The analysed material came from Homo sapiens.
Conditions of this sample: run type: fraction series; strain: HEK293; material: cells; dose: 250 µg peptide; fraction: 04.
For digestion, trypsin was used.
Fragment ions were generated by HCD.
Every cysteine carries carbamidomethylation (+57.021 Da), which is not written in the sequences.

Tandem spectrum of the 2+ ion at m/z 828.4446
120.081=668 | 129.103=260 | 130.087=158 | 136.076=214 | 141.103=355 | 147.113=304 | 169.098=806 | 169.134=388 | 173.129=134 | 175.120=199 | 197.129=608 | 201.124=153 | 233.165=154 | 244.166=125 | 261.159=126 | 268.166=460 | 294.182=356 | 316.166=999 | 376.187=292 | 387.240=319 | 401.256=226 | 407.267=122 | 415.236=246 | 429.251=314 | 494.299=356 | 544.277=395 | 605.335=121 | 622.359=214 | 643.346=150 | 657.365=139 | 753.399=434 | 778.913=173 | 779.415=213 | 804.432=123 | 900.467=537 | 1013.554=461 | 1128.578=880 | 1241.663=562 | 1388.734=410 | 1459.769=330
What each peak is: F immonium 120.081; y1-H2O 129.103; y1-NH3 130.087; internal PA-CO 141.103; y1 147.113; internal PA 169.098; a2 169.134; internal SL-CO 173.129; b2 197.129; internal SL 201.124; internal FL-CO 233.165; internal FL 261.159; b3 268.166; y2 294.182; internal PAF 316.166; internal FLD 376.187; a4 387.240; y3 407.267; b4 415.236; internal PAFL 429.251; y4 494.299; internal PAFLD 544.277; y5-NH3 605.335; y5 622.359; b6 643.346; internal PAFLDL 657.365; y6 753.399; y13++ 778.913; y13++ 13C 779.415; y7 900.467; y8 1013.554; y9 1128.578; y10 1241.663; y11 1388.734; y12 1459.769
Leading candidate: VPAFLDLFMQSLFK - 99%
Mods: none
Formula: C81H122N16O19S
Monoisotopic mass: 1654.8793 Da
Precursor error: -2.8 ppm
Cleavages seen: 13 of 13
Source protein: Negative elongation factor C/D (NELFCD, Q8IXH7)
Observed mass: 1654.875 Da
Residues whose order the peaks leave open: none